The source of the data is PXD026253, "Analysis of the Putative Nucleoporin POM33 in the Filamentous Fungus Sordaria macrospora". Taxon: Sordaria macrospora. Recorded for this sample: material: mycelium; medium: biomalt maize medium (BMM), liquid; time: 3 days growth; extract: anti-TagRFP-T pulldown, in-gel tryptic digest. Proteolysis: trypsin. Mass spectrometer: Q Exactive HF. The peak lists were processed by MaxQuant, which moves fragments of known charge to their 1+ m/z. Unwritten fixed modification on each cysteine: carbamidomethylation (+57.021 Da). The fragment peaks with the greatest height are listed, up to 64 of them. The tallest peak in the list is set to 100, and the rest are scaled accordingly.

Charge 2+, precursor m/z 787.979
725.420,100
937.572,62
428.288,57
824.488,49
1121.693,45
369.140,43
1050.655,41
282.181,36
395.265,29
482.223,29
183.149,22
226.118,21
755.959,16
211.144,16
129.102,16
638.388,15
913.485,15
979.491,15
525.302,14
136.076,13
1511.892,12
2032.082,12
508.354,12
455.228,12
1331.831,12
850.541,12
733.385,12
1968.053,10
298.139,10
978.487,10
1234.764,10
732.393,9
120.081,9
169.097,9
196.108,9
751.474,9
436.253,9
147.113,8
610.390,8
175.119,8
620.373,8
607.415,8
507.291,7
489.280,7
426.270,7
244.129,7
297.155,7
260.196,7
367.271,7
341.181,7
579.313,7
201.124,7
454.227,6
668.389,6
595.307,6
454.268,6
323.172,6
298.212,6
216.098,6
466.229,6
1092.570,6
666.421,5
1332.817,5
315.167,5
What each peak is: y1 at 147.113; y2 at 260.196; y4 at 428.288; y7 at 725.420; y8 at 824.488; y9 at 937.572; y10 at 1050.655; y11 at 1121.693; y13 at 1331.831; y13++ at 666.421; b2 at 244.129; b3 at 341.181; b4 at 454.268; b5 at 525.302; b6 at 638.388; b7 at 751.474; b8 at 850.541; y1-H2O at 129.102; b2-H2O at 226.118; b3-H2O at 323.172; b4-H2O at 436.253; b5-H2O at 507.291; b6-H2O at 620.373; a4 at 426.270; a6 at 610.390; int. PA at 169.097; int. PI-CO at 183.149; int. PI at 211.144; int. PIA at 282.181; int. PAE at 298.139; int. IAI at 298.212; int. PIAI at 395.265; int. PAEPA at 466.229; int. PAEPAL at 579.313; int. PIAIIV at 607.415
Interpretation: SK[+27.9949]PIAIIVPAEPALK (prob. 0.85)
Mods: formylation on K2; Molecular formula: C74H127N17O20; Bond coverage: 10 of 14